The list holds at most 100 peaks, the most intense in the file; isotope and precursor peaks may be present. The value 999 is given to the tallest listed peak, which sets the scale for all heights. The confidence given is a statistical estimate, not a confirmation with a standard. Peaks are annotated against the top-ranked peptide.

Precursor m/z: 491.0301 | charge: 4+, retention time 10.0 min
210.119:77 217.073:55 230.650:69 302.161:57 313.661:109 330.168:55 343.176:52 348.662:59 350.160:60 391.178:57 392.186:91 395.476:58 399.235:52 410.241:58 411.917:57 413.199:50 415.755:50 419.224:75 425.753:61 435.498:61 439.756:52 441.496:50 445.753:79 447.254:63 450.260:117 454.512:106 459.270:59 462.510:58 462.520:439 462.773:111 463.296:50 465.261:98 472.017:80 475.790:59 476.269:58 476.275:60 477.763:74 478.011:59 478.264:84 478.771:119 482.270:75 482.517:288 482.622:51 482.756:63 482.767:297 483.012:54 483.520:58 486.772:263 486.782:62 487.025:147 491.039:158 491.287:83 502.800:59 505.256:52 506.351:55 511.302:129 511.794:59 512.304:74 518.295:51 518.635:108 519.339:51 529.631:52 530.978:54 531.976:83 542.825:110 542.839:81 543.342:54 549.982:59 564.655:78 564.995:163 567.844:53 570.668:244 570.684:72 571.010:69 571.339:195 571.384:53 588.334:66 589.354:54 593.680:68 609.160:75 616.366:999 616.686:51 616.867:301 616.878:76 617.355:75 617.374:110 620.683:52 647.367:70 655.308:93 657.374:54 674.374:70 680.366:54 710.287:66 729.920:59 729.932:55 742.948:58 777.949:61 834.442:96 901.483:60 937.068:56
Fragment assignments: 680.366 = y6 | 447.254 = y8^2 | 511.302 = y9^2 | 567.844 = y10^2 | 616.366 = y11^2 | 518.635 = y14^3 | 570.668 = y15^3 | 462.520 = y16^4 | 505.256 = b4 | 391.178 = b3-NH3 | 486.772 = parent-NH3^4 | 462.773 = y16^4 13C | 487.025 = parent-NH3^4 13C | 616.867 = y11^2 13C | 617.374 = y11^2 13C2
Peptide: NHRPPQPLKGRTVRASF (0.99)
Error: +2.3 ppm; Protein match: Carbonic anhydrase 1 (Ca1, P13634); Measured neutral mass: 1960.091 Da

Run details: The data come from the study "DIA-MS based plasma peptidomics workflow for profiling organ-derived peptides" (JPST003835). In terms of species, the sample is from Mus musculus. Recorded for this sample: material: kidney; extract: endogenous peptide extract. Protease digestion: not performed. Mass spectrometer used: timsTOF HT.